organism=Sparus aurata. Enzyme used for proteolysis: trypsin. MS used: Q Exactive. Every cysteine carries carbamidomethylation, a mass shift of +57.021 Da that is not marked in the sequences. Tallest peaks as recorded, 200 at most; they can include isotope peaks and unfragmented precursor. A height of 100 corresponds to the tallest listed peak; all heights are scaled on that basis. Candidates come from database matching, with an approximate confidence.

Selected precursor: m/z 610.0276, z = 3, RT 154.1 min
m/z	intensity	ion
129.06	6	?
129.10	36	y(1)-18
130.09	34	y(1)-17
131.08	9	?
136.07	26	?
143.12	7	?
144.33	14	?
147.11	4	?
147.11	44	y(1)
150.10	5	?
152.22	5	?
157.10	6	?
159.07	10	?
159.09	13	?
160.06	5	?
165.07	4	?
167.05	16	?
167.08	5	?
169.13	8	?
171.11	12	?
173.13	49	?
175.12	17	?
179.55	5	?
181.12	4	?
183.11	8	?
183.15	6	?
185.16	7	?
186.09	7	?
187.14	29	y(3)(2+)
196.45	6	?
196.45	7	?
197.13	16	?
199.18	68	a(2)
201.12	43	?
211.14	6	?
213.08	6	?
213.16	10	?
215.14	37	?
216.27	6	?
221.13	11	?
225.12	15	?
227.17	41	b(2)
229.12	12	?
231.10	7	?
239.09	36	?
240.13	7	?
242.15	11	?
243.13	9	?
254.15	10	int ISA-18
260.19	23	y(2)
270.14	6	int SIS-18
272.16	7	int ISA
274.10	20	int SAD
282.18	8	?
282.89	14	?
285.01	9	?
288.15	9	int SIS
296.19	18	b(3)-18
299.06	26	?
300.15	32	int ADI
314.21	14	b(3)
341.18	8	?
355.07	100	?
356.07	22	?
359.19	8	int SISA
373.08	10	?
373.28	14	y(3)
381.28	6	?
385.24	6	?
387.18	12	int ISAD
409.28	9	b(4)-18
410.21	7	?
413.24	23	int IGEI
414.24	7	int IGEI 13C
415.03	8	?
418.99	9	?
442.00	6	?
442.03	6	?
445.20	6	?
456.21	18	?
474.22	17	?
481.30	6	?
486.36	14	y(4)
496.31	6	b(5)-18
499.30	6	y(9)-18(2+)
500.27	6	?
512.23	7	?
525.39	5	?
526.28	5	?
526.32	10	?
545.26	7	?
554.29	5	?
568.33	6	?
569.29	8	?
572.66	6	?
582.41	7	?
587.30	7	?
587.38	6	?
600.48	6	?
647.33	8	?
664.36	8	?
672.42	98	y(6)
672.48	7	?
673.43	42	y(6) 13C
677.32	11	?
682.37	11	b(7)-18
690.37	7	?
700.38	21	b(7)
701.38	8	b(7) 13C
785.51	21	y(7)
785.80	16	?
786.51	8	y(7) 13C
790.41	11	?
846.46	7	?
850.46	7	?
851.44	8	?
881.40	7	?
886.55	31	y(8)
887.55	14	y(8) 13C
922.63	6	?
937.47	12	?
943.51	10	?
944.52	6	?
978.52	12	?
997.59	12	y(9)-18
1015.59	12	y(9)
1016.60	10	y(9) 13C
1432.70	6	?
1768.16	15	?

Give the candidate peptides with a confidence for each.
ILSISADIETIGEILLK
ID confidence: confident

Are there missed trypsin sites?
The peptide contains none.

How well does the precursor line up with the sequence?
theoretical_mz=610.0274; error=+0.3 ppm.

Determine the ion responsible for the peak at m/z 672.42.
The peak at m/z 672.42 belongs to y(6), i.e. the last 6 residues (GEILLK), charge 1+.

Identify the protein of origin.
Heterogeneous nuclear ribonucleoprotein K (HNRNPK, A0A671V346), residues 87 to 103.